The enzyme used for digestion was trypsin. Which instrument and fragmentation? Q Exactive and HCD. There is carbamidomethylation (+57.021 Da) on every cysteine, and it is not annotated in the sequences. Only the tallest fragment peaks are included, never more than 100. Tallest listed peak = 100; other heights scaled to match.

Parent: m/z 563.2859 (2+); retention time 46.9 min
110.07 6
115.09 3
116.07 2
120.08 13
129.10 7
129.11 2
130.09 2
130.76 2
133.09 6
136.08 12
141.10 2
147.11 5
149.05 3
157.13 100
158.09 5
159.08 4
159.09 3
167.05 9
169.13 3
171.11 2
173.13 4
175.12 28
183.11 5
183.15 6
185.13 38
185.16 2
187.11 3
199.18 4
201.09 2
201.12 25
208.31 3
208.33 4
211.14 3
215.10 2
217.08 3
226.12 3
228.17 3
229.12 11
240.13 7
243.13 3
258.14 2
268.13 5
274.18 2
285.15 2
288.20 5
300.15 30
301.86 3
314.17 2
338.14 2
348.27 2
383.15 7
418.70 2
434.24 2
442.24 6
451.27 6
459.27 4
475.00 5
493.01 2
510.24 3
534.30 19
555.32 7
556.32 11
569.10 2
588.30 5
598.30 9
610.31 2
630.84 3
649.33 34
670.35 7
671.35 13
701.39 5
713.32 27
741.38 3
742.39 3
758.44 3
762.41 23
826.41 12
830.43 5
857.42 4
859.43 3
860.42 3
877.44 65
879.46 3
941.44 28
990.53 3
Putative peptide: ALDIDM(ox)YLR
Conf.: low
Competing matches: ALDLDM(ox)YLR - low
Assigned peaks (first sequence): 129.11 (imm R); 136.08 (imm Y); 157.13 (a2); 158.09 (y1-NH3); 175.12 (y1); 185.13 (b2); 201.12 (int(LD-CO)); 229.12 (int(LD)); 288.20 (y2); 300.15 (b3); 434.24 (y3-NH3); 451.27 (y3); 534.30 (y4-CH4SO); 598.30 (y4); 649.33 (y5-CH4SO); 713.32 (y5); 762.41 (y6-CH4SO); 826.41 (y6); 877.44 (y7-CH4SO); 941.44 (y7)